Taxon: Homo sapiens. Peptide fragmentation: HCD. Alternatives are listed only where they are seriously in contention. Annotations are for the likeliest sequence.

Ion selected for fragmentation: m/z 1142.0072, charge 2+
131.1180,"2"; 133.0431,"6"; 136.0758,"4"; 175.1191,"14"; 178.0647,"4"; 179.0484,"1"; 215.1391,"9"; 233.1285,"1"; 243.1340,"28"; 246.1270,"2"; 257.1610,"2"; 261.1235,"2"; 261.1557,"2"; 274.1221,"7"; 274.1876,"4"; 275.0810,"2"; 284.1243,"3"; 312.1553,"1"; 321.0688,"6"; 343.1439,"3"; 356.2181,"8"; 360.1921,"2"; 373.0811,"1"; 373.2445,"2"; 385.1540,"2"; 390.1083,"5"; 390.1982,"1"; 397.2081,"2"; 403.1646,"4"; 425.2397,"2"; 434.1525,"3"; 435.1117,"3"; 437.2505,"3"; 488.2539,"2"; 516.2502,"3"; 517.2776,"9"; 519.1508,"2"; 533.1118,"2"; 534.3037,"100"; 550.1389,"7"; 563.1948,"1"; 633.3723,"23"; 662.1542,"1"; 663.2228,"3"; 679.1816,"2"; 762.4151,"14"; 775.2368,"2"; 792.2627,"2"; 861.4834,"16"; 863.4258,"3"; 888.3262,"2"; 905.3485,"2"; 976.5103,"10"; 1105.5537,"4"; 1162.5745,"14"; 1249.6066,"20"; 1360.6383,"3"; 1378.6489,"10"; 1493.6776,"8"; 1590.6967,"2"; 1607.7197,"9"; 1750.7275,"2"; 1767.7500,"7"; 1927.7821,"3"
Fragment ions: 534.30 (y4); 243.13 (b2); 633.37 (y5); 1249.61 (y11); 861.48 (y7); 762.42 (y6); 175.12 (y1); 1162.57 (y10); 1378.65 (y12); 976.51 (y8); 215.14 (a2); 1607.72 (y14); 517.28 (y4-NH3); 1493.68 (y13); 356.22 (b3); 550.14 (C[Carbamidomethyl]C[Carbamidomethyl]ND internal); 274.12 (LC[Carbamidomethyl] internal); 1767.75 (y15); 133.04 (C(cam) immonium); 321.07 (C[Carbamidomethyl]C[Carbamidomethyl] internal); 390.11 (C[Carbamidomethyl]ND internal); 403.16 (ELC[Carbamidomethyl] internal); 136.08 (Y immonium); 1105.55 (y9); 274.19 (y2); 1360.64 (y12-H2O); 435.11 (C[Carbamidomethyl]C[Carbamidomethyl]N internal); 437.25 (y3); 516.25 (b4); 1927.78 (y16); 434.15 (LC[Carbamidomethyl]C[Carbamidomethyl] internal); 385.15 (ELC[Carbamidomethyl]-H2O internal); 261.12 (PY internal); 275.08 (C[Carbamidomethyl]N internal); 246.13 (LC[Carbamidomethyl]-CO internal); 1750.73 (y15-NH3); 519.15 (C[Carbamidomethyl]NDE internal); 360.19 (VPY internal); 257.16 (y2-NH3); 1590.70 (y14-NH3); 488.25 (a4); 888.33 (b7-NH3); 905.35 (b7); 425.24 (VEVP internal); 563.19 (ELC[Carbamidomethyl]C[Carbamidomethyl] internal); 233.13 (PY-CO internal)
Ranking:
- LELC[Carbamidomethyl]C[Carbamidomethyl]NDESGEDVEVPYVR | almost certain, 99%
Mods: carbamidomethylation on C4 and carbamidomethylation on C5; Chemical formula: C94H147N25O37S2; Backbone bonds with an ion: 17 of 18; Source protein: Ubiquitin-like modifier-activating enzyme 1 (UBA1, P22314); Position in protein: 1036-1054; Protein's organism: Homo sapiens; Observed mass: 2282.000 Da